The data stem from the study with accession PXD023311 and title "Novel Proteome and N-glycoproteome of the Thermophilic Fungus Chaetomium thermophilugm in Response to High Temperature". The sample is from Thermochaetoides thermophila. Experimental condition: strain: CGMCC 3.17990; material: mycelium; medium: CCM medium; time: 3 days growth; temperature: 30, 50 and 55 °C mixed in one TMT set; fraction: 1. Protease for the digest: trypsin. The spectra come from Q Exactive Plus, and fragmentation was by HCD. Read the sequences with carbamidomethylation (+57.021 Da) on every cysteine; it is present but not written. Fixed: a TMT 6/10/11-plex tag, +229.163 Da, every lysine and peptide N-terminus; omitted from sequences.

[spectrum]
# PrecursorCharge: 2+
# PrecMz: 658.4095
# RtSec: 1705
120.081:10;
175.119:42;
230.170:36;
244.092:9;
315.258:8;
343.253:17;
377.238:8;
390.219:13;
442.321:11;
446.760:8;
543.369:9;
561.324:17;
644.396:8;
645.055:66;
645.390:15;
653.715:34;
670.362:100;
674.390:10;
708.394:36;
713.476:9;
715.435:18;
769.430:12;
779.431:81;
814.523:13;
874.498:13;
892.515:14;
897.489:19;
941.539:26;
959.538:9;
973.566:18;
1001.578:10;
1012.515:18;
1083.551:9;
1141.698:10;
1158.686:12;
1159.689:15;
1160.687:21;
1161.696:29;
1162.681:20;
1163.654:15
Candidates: {"LVTVATLVDR": "99%"}
PTMs: only the fixed ones | Chemical formula: C56[13C]4H107N14[15N]O17 | Theoretical neutral mass: 1314.8074 Da | Mass error: -2.2 ppm | Explained intensity: 22% | Bond coverage: 6 of 9 | Protein match: 40S ribosomal protein S25 (CTHT_0015340, G0S1Y9) | Precursor neutral mass: 1314.804 Da | Stretches of unproven order: V4-A5, L7-D9
Fragment annotation: 175.119 (y1); 230.170 (whole tag); 973.566 (y9); 343.253 (b1); 814.523 (b6); 874.498 (y8); 442.321 (b2); 1141.698 (b9); 713.476 (b5); 543.369 (b3); 315.258 (a1)
Likely co-fragmented peptide: M(+15.99)LAFAIADGAVPNNIGR, 3+, precursor 659.03. Ions: 561.324 (b3); 670.362 (y6); 708.394 (b4); 769.430 (y7); 779.431 (b5); 892.515 (b6); 897.489 (y9); 1012.515 (y10); 1083.551 (y11)